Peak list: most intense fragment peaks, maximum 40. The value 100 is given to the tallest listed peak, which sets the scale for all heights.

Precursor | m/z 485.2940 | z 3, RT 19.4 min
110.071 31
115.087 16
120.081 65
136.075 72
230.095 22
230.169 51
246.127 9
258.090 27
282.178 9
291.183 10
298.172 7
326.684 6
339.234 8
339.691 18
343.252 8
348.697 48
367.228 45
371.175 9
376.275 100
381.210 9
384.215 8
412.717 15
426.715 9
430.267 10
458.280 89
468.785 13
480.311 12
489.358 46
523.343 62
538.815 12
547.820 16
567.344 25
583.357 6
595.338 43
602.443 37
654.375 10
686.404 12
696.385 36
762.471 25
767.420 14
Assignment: (tmt)-IDHPC(cam)LIK(tmt) [0.99]
Modified residues: a TMT 6/10/11-plex tag on the N-terminus, carbamidomethylation on C5 and a TMT 6/10/11-plex tag on K8
Formula: C60[13C]8H114N14[15N]2O16S
Calculated mass: 1452.8529 Da
Share of listed intensity explained: 51%
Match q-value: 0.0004
Source protein: Serine/threonine-protein kinase Chk2 (CHEK2, A1EAT1)
Protein's organism: Gallus gallus
Fragment annotation: Imm-H = 110.071; PC(cam)-CO internal = 230.095; tag ion = 230.169; PC(cam) internal = 258.090; b3 2+ = 298.172; b1 = 343.252; PC(cam)L internal = 371.175; y1 = 376.275; b5 2+ = 426.715; y5 2+ = 430.267; b2 = 458.280; y2 = 489.358; a3 = 567.344; b3 = 595.338; y3 = 602.443; y4 = 762.471

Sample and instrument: The biological material was derived from Gallus gallus. Conditions of this sample: strain: specific-pathogen-free chicken; material: bursa of Fabricius; fraction: 5. Proteolytic enzyme: trypsin. The instrument was Q Exactive Plus, and the fragmentation method was HCD.